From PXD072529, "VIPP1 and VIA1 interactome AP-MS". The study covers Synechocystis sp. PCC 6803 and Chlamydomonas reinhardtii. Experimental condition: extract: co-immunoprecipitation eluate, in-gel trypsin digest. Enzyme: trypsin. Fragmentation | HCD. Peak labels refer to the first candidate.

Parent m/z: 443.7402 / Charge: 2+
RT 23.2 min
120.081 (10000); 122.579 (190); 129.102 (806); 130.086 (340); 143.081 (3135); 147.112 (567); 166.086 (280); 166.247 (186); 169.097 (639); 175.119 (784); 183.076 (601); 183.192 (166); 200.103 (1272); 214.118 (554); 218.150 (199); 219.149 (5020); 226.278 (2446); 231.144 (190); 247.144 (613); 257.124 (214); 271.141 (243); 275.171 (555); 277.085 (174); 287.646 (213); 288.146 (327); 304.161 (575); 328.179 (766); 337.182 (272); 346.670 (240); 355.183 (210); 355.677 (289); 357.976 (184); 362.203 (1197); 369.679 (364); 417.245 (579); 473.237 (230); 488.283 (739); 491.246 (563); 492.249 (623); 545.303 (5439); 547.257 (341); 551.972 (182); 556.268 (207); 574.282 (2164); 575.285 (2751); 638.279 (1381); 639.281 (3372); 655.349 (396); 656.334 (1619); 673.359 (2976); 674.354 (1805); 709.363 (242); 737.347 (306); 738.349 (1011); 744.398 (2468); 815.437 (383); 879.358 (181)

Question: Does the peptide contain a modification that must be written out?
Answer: Negative.

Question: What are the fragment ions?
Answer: 175.119 y(1), 304.161 y(2), 417.245 y(3), 488.283 y(4), 545.303 y(5), 673.359 y(6), 337.182 y(6)(2+), 744.398 y(7), 815.437 y(8), 143.081 b(2), 214.118 b(3), 655.349 y(6)-H2O, 656.334 y(6)-NH3, 328.179 y(6)-H2O(2+), 257.124 int. AQG, 271.141 int. AAQ

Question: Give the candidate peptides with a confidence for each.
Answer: AAAQGAIER
Reliability: firm
Close rivals: none

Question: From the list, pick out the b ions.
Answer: b2 and b3.